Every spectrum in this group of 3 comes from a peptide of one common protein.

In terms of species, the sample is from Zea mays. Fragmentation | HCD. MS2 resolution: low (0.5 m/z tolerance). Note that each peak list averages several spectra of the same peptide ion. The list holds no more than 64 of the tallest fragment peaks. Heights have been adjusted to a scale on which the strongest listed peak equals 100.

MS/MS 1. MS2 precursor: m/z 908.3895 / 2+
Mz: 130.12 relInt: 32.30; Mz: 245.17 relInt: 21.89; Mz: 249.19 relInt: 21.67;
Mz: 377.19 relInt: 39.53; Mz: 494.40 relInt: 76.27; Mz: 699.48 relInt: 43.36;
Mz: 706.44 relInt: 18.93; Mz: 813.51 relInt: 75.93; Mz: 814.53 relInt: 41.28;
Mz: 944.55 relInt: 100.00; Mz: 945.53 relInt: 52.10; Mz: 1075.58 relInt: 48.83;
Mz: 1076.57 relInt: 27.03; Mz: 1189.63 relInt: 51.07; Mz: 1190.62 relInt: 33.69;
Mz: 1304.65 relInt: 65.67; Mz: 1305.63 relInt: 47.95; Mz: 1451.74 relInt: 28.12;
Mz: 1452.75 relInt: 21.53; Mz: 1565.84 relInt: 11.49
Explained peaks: 494.40 y4, 813.51 y7, 944.55 y8, 1075.58 y9, 1189.63 y10, 1304.65 y11, 1451.74 y12, 1565.84 y13, 130.12 y1-NH3, 814.53 y7 M+1, 945.53 y8 M+1, 1076.57 y9 M+1, 1190.62 y10 M+1, 1305.63 y11 M+1, 1452.75 y12 M+1
What it could be:
1. SYNFDNMMDGFYIAK	99%

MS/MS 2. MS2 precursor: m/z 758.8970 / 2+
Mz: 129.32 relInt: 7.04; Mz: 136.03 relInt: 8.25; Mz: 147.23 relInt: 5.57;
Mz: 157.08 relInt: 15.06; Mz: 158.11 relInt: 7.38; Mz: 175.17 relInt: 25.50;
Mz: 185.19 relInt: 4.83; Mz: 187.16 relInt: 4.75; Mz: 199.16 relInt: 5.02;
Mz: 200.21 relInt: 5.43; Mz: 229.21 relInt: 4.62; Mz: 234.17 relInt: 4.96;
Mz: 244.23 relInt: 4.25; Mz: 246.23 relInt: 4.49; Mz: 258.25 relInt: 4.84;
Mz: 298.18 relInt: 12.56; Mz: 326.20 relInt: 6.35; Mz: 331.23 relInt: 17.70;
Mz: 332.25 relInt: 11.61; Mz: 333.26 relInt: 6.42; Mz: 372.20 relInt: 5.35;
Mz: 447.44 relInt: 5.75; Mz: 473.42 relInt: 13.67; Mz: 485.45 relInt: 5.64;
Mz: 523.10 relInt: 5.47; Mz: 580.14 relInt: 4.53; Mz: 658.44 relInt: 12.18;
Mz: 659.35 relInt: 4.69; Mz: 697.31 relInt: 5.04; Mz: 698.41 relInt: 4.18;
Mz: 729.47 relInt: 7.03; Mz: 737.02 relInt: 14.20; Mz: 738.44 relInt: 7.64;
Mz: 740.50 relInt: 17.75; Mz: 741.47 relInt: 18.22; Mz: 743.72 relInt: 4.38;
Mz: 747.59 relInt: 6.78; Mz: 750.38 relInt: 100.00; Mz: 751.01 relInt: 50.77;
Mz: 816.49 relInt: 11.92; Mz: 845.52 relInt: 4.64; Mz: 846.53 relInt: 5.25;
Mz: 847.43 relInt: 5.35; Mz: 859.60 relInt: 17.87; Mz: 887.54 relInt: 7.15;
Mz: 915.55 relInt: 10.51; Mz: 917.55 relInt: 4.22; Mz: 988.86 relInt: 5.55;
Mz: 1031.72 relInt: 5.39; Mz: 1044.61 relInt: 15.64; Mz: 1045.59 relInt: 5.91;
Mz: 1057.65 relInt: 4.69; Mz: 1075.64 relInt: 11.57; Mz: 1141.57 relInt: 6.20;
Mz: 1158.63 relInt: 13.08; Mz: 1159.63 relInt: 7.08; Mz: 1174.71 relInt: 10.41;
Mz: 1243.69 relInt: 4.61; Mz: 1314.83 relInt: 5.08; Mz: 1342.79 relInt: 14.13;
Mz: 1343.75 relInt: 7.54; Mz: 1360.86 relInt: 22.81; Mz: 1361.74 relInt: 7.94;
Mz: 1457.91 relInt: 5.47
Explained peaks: 175.17 y1, 246.23 y2, 473.42 y4, 859.60 y8, 1075.64 y10, 1174.71 y11, 1360.86 y12, 658.44 b5, 816.49 b7, 915.55 b8, 1044.61 b9, 1158.63 b10, 1342.79 b12, 229.21 y2-NH3, 740.50 y7-H2O, 1057.65 y10-H2O, 326.20 b2-NH3, 1141.57 b10-NH3, 129.32 a1, 887.54 a8, 1314.83 a12, 741.47 b6-H2O or y7-NH3, 750.38 precursor-H2O^2, 659.35 b5 M+1, 1045.59 b9 M+1, 1159.63 b10 M+1, 1361.74 y12 M+1
What it could be:
1. RWVSETGVENIAR	99%

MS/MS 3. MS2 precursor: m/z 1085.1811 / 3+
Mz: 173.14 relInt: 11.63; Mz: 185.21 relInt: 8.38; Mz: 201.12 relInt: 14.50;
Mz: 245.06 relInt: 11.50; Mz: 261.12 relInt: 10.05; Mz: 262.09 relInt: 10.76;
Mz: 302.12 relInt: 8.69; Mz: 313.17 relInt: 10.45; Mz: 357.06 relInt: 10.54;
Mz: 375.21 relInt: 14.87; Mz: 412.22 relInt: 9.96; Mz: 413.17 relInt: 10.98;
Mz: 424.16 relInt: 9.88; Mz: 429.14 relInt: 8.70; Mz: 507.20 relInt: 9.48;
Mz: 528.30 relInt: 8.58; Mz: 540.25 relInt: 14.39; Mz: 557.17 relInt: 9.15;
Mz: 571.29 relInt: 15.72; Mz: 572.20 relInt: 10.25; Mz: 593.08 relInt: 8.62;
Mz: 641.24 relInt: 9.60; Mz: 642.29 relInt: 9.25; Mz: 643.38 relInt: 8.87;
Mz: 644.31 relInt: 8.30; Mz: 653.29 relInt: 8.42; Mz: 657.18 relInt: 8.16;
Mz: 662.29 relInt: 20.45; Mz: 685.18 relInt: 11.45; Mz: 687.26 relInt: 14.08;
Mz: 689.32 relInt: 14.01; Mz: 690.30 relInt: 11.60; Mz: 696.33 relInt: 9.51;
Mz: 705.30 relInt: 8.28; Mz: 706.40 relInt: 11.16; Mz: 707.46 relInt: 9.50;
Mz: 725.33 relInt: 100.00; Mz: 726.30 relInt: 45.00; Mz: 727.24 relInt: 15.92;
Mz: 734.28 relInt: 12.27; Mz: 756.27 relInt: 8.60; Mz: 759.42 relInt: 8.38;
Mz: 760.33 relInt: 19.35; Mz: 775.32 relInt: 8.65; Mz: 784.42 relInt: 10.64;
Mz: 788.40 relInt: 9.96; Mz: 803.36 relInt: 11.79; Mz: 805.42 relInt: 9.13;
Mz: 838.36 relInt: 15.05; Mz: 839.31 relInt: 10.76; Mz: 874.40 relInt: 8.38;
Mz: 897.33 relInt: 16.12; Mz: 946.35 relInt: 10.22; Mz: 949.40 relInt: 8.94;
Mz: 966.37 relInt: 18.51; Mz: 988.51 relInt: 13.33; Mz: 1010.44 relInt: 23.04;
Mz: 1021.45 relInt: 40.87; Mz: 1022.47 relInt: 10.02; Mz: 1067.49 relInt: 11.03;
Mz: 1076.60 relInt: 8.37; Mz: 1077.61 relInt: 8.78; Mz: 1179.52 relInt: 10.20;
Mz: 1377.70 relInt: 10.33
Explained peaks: 261.12 y2, 424.16 y3, 571.29 y4, 725.33 y6, 838.36 y7, 966.37 y8, 1179.52 y10, 1377.70 y12, 689.32 y12^2, 201.12 b2, 429.14 b4, 557.17 b5, 803.36 b7, 988.51 b9, 949.40 y8-NH3, 412.22 b4-NH3, 540.25 b5-NH3, 687.26 b6-NH3, 173.14 a2, 726.30 y6 M+1
What it could be:
1. TVNNQM(ox)VNATLM(ox)NIADNPTNVQLPGM(ox)YNK	99%

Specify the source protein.
Ribulose bisphosphate carboxylase/oxygenase activase, chloroplastic (RCA1, Q9ZT00).

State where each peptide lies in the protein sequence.
SYNFDNMMDGFYIAK (117-131), TVNNQMVNATLMNIADNPTNVQLPGMYNK (240-268), RWVSETGVENIAR (355-367).

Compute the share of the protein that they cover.
Covered: 57 of 433 residues = 13%.